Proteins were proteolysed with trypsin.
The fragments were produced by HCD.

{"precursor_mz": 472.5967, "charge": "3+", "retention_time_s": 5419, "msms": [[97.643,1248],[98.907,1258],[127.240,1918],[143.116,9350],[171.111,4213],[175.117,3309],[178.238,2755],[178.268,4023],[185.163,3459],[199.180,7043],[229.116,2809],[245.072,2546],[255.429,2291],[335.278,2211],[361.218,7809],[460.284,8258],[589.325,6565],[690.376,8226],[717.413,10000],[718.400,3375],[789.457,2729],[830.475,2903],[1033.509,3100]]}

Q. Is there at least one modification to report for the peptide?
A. No, none to report.

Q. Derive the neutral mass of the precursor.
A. Using (m/z − 1.00728) × 3, the mass is 1414.768 Da.

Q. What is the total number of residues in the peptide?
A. Peptide length = 13 residues.

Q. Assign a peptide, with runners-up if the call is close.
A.
  GIVLDEVTEVSVR [0.99]

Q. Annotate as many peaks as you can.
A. a2 = 143.116, b2 = 171.111, y1 = 175.117, internal LD = 229.116, y3 = 361.218, y4 = 460.284, y5 = 589.325, y6 = 690.376, y7 = 789.457, y9 = 1033.509

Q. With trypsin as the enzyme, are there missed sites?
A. No missed cleavages.